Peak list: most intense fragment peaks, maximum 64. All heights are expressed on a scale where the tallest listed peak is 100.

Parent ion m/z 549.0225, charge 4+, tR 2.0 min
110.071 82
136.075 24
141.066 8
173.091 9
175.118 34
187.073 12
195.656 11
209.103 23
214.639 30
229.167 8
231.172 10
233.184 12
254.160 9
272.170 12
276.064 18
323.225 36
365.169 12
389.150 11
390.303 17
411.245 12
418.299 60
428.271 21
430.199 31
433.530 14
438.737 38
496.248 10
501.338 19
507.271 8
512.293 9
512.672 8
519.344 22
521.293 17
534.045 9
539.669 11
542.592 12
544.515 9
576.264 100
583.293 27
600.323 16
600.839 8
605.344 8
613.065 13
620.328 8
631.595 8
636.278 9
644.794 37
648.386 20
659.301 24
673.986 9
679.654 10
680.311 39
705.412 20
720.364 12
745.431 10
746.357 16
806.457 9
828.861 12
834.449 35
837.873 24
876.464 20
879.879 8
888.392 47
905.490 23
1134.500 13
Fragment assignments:
y1	175.118
y2	272.170
y3	428.271
y3^2+	214.639
y5	600.323
y7	876.464
y7^2+	438.737
y8^2+	496.248
y9^2+	576.264
y10^2+	644.794
y10^3+	430.199
y11^2+	680.311
y14^2+	837.873
y15^2+	888.392
b1	418.299
b2	519.344
b3	648.386
b4	705.412
b5	834.449
b6	905.490
b9^2+	659.301
y2-H2O	254.160
y3-NH3	411.245
y5-NH3	583.293
y6-NH3	746.357
y9-NH3	1134.500
y10-NH3^2+	636.278
y14-H2O^2+	828.861
y15-NH3^2+	879.879
b2-H2O	501.338
a1	390.303
a5	806.457
p-H2O^4+	544.515
AH internal	209.103
C[+57.0215]D internal	276.064
C[+57.0215]DI internal	389.150
immonium H	110.071
immonium Y	136.075
Rank 1: [+304.2071]-ITEGEAHC[+57.0215]DIYGDRPR
P(correct): 0.99
Modifications: a TMTpro tag on the N-terminus and carbamidomethylation on C8 | Precursor mass error: +0.2 ppm | Matched intensity: 77% | Protein: GATOR1 complex protein DEPDC5 (DEPDC5, O75140) | Position in protein: 959-974 | Organism: Homo sapiens | Residues the ladder does not order: I10-Y11, G12-D13

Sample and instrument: The biological material was derived from Homo sapiens. Experimental condition: run type: fraction series; material: spinal cord tissue; extract: high-pH reversed-phase peptide fraction; fraction: 43. Digestion was done with trypsin. Spectra were recorded on Orbitrap Astral using HCD fragmentation.